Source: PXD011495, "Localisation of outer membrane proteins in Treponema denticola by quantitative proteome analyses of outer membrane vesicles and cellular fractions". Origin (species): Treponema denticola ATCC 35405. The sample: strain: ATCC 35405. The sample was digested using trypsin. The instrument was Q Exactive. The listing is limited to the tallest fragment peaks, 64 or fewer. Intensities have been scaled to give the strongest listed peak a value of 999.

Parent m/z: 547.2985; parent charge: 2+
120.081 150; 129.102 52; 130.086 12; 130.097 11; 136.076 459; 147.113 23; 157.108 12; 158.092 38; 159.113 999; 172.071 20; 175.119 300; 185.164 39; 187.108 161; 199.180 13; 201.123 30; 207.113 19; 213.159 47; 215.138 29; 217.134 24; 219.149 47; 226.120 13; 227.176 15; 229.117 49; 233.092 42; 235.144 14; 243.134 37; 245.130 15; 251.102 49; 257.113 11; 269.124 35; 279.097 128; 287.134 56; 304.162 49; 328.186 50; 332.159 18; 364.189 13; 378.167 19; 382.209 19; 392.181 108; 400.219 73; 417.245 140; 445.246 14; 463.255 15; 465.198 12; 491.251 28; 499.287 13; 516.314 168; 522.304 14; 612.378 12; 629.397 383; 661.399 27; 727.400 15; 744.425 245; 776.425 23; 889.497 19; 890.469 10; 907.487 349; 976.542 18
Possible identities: {"SVYDLVLER": 0.99}
Modifications: none
Elemental formula: C49H80N12O16
Error: +0.8 ppm
Matched intensity: 86%
Backbone bonds with an ion: 7 of 8
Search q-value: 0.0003
Source protein: Aspartate ammonia-lyase, putative (TDE_1993, Q73L72)
Neutral mass: 1092.582 Da
Order not shown by the fragments: S1-V2
Assigned peaks: [(175.119, "y1+"), (304.162, "y2+"), (417.245, "y3+"), (516.314, "y4+"), (629.397, "y5+"), (744.425, "y6+"), (907.487, "y7+"), (187.108, "b2+"), (465.198, "b4+"), (157.108, "y1-H2O+"), (158.092, "y1-NH3+"), (287.134, "y2-NH3+"), (400.219, "y3-NH3+"), (499.287, "y4-NH3+"), (727.400, "y6-NH3+"), (890.469, "y7-NH3+"), (445.246, "y7-H2O++"), (332.159, "b3-H2O+"), (159.113, "a2+"), (185.164, "int(LV-CO)"), (201.123, "int(DL-CO)"), (213.159, "int(LV)"), (215.138, "int(LE-CO)"), (229.117, "int(DL)"), (243.134, "int(LE)"), (251.102, "int(YD-CO)"), (279.097, "int(YD)"), (328.186, "int(DLV)"), (378.167, "int(VYD)"), (392.181, "int(YDL)"), (491.251, "int(VYDL)"), (136.076, "Imm-Y")]